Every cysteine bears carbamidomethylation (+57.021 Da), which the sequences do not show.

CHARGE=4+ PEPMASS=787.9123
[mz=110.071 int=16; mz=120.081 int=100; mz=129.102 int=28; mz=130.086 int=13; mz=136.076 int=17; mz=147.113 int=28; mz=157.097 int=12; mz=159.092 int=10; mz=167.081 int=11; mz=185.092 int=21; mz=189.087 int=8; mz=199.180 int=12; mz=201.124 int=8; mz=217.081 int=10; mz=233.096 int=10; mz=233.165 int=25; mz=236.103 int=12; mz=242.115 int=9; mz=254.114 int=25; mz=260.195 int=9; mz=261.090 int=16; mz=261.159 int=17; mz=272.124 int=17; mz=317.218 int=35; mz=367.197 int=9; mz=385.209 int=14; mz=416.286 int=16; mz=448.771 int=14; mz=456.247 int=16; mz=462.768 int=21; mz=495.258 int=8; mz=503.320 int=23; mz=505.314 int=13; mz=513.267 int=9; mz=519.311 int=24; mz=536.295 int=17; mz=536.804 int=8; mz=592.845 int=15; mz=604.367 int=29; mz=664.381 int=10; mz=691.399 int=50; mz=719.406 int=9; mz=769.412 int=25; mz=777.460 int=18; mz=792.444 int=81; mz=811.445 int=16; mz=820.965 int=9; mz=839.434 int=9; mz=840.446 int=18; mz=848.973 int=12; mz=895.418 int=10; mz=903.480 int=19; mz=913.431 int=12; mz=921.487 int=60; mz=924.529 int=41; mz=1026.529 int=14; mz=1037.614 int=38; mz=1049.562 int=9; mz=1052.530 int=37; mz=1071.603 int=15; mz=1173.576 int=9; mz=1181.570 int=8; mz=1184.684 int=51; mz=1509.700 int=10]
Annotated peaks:
* 147.113 = y1
* 260.195 = y2
* 317.218 = y3
* 416.286 = y4
* 503.320 = y5
* 604.367 = y6
* 691.399 = y7
* 792.444 = y8
* 921.487 = y9
* 1052.530 = y10
* 1181.570 = y11
* 1509.700 = y15
* 664.381 = b6
* 777.460 = b7
* 924.529 = b8
* 462.768 = b8²⁺
* 1037.614 = b9
* 519.311 = b9²⁺
* 1184.684 = b10
* 592.845 = b10²⁺
* 848.973 = b16²⁺
* 129.102 = y1-H2O
* 130.086 = y1-NH3
* 903.480 = y9-H2O
* 157.097 = internal VG
* 167.081 = internal PS-H2O
* 185.092 = internal PS
* 189.087 = internal TS
* 201.124 = internal SL
* 217.081 = internal SE
* 233.096 = internal EM-CO
* 233.165 = internal LF-CO
* 242.115 = internal GPS
* 254.114 = internal PSS-H2O
* 261.090 = internal EM
* 261.159 = internal LF
* 272.124 = internal PSS
* 385.209 = internal PSSL
* 456.247 = internal PSSLA
* 513.267 = internal PSSLAG
* 110.071 = immonium H
* 120.081 = immonium F
Plausible peptides:
1) IKHGDLLFLFPSSLAGPSSEMETSTSVGLK (prob. 0.99)
Modified residues: none
Calculated monoisotopic mass: 3147.6162 Da
Mass error: +1.2 ppm
Backbone bonds with an ion: 18 of 29
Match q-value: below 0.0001
Taxon: Mus musculus
Observed mass: 3147.620 Da
Stretches of unproven order: I1-L6, P11-A15, P17-S19

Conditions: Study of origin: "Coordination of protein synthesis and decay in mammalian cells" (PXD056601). Species of origin: Mus musculus. enzyme=trypsin. The instrument in this experiment was Orbitrap Exploris 480; ions were fragmented by HCD.